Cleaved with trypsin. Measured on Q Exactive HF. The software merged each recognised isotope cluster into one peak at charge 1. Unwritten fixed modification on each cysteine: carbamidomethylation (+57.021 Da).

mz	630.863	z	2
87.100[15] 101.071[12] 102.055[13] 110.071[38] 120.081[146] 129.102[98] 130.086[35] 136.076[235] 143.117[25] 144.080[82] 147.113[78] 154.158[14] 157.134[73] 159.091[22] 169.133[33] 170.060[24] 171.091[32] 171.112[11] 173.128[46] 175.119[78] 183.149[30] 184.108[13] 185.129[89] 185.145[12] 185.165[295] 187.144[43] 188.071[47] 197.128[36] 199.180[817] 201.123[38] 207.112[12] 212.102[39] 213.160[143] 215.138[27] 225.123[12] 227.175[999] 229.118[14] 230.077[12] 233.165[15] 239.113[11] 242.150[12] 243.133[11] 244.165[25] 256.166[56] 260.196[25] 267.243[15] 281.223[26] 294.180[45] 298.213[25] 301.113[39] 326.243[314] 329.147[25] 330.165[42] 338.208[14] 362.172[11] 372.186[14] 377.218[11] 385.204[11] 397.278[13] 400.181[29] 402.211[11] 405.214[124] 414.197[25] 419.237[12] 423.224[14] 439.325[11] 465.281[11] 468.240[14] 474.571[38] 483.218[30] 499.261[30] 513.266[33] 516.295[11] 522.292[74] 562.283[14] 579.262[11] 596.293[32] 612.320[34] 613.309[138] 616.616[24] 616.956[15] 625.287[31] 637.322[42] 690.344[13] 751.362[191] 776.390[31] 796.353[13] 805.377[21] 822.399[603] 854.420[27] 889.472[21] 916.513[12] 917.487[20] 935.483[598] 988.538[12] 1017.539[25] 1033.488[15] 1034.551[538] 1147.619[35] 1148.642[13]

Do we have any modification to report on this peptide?
Yes, the following: formylation on T9.

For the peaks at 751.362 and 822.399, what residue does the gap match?
The residue matching the gap of 71.037 is alanine (A), residue mass 71.037.

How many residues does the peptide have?
Length: 11 residues.

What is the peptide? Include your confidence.
- LLVIANDVT[+27.9949]FK (90%)

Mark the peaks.
120.081: F immonium, 129.102: y1-H2O+, 130.086: y1-NH3+, 147.113: y1+, 157.134: internal IA-CO, 185.129: internal IA, 185.165: internal LV-CO, 199.180: a2+, 201.123: internal VT[+27.9949]-CO, 213.160: internal LV, 227.175: b2+, 229.118: internal VT[+27.9949], 230.077: internal ND, 294.180: y2+, 301.113: internal AND, 326.243: b3+, 329.147: internal NDV, 397.278: internal LVIA, 400.181: internal ANDV, 405.214: y3-H2O+, 414.197: internal IAND, 423.224: y3+, 439.325: b4+, 468.240: y8++, 522.292: y4+, 637.322: y5+, 751.362: y6+, 805.377: y7-NH3+, 822.399: y7+, 935.483: y8+, 1034.551: y9+

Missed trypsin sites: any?
It has none.